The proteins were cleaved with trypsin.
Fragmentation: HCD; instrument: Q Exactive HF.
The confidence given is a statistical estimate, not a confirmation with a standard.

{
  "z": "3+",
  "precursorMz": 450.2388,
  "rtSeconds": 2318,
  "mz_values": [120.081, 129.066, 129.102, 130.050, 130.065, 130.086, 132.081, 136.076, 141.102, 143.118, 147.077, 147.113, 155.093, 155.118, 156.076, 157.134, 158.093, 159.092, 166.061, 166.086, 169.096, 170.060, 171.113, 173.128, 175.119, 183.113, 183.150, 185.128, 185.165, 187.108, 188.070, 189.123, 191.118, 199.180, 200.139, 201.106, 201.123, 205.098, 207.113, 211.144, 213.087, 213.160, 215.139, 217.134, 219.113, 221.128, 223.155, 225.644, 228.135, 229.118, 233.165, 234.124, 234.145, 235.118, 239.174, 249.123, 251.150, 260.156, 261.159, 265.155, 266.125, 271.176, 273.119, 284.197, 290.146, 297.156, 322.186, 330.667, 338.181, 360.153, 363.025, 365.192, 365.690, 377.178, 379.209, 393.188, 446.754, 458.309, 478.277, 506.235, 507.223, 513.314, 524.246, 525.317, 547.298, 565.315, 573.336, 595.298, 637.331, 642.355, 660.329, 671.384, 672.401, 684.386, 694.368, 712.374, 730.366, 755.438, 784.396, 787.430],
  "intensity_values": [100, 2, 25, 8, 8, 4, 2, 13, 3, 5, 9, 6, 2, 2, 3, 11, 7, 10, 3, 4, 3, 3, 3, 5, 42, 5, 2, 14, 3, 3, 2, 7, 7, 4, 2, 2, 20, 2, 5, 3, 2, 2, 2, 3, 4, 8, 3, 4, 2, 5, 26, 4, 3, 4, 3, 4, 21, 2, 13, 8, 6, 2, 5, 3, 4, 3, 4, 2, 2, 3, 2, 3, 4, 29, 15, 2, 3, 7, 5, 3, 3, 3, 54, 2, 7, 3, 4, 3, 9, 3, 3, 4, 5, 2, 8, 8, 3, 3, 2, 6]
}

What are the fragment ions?
  120.081 immonium F
  158.093 y1-NH3
  169.096 int VS-H2O
  175.119 y1
  187.108 int VS
  200.139 int QV-CO
  223.155 a2
  228.135 int QV
  233.165 int FL-CO
  251.150 b2
  261.159 int FL
  266.125 int HQ
  273.119 y2-NH3
  290.146 y2
  360.153 y3-NH3
  365.192 int HQV
  377.178 y3
  379.209 b3
  478.277 b4
  506.235 y4-H2O
  507.223 y4-NH3
  524.246 y4
  547.298 b5-H2O
  637.331 y5
  684.386 a6
  694.368 b6-H2O
  712.374 b6
  784.396 y6

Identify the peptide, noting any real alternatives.
LHQVSFLFSDR (firm)

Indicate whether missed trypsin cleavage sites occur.
No.

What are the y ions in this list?
y1, y2, y3, y4, y5 and y6.

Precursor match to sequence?
m/z calculated: 450.2385. Resulting error: +0.8 ppm.

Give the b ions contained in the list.
b2, b3, b4 and b6.